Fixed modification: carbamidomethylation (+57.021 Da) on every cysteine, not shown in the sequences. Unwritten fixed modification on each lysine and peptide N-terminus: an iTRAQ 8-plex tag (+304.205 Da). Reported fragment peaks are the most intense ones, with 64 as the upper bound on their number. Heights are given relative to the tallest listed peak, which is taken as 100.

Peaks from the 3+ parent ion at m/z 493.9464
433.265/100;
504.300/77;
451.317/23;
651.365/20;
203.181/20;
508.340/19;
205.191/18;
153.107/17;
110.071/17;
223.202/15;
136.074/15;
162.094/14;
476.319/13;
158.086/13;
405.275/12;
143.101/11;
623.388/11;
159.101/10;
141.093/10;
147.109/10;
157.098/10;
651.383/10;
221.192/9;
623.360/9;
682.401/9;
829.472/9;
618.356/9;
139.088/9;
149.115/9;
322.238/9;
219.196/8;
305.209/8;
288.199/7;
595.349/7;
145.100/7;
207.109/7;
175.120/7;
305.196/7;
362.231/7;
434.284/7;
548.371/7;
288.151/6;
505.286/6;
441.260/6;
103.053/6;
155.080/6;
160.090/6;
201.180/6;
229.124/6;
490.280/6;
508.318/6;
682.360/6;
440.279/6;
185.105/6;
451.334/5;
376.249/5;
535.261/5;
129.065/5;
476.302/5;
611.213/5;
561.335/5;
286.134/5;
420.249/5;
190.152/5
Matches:
#1 QAFFSSGK: high, 98%
Mods: only the fixed ones
Formula: C54[13C]14H106N16[15N]2O18
Monoisotopic mass: 1478.8343 Da
Precursor error: -11.4 ppm
Intensity explained: 39%
Backbone bonds with an ion: 6 of 7
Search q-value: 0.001
From protein: Carnitine O-palmitoyltransferase 1, muscle isoform (CPT1B, A0ABI7Z9M6)
Order taken from the database: none
Annotated peaks:
| m/z | ion |
|---|---|
| 405.275 | a1 |
| 433.265 | b1 |
| 434.284 | y1-NH3 |
| 451.317 | y1 |
| 476.319 | a2 |
| 504.300 | b2 |
| 508.340 | y2 |
| 623.388 | a3 |
| 651.383 | b3 |
| 682.401 | y4 |
| 829.472 | y5 |

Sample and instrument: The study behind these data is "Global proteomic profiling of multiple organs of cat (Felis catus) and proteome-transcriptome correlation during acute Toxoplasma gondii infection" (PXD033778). In terms of species, the sample is from Felis catus. Experimental condition: time: 7 days post-infection. Digest: trypsin. These spectra were measured on TripleTOF 5600.